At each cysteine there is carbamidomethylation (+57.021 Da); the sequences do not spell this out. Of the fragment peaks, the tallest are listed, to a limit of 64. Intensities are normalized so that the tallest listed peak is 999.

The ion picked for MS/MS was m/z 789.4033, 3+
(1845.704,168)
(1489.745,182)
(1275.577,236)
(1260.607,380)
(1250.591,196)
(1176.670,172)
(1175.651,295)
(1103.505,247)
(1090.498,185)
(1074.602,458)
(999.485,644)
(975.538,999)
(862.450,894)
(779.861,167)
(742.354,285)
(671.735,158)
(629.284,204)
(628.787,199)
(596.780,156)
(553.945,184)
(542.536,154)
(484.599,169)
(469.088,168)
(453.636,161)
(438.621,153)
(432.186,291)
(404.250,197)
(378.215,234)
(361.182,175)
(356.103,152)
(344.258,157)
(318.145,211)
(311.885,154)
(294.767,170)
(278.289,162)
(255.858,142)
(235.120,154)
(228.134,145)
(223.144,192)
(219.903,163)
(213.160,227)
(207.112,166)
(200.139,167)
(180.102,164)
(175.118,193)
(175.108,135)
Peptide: (ac)-VVHGGSYFSNTTVITEEVKEK
Match probability: 35%
Other possibilities: another sequence or form [65%]
Ions assigned:
(1845.704,168) (?)
(1489.745,182) (?)
(1275.577,236) (b12-NH3)
(1260.607,380) (?)
(1250.591,196) (?)
(1176.670,172) (?)
(1175.651,295) (y10)
(1103.505,247) (?)
(1090.498,185) (b10)
(1074.602,458) (y9)
(999.485,644) (?)
(975.538,999) (y8)
(862.450,894) (y7)
(779.861,167) (?)
(742.354,285) (b7)
(671.735,158) (?)
(629.284,204) (?)
(628.787,199) (?)
(596.780,156) (?)
(553.945,184) (?)
(542.536,154) (?)
(484.599,169) (?)
(469.088,168) (?)
(453.636,161) (?)
(438.621,153) (?)
(432.186,291) (?)
(404.250,197) (y3)
(378.215,234) (b3)
(361.182,175) (?)
(356.103,152) (?)
(344.258,157) (?)
(318.145,211) (?)
(311.885,154) (?)
(294.767,170) (?)
(278.289,162) (?)
(255.858,142) (?)
(235.120,154) (?)
(228.134,145) (?)
(223.144,192) (b2-H2O)
(219.903,163) (?)
(213.160,227) (a2)
(207.112,166) (?)
(200.139,167) (?)
(180.102,164) (?)
(175.118,193) (?)
(175.108,135) (?)

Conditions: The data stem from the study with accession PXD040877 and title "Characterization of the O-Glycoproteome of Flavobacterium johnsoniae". The sample under study is from Flavobacterium johnsoniae UW101. Experimental condition: strain: UW101; extract: SDS-PAGE gel bands, trypsin digest. Proteolytic enzyme: trypsin. Instrument used: Orbitrap Fusion Lumos.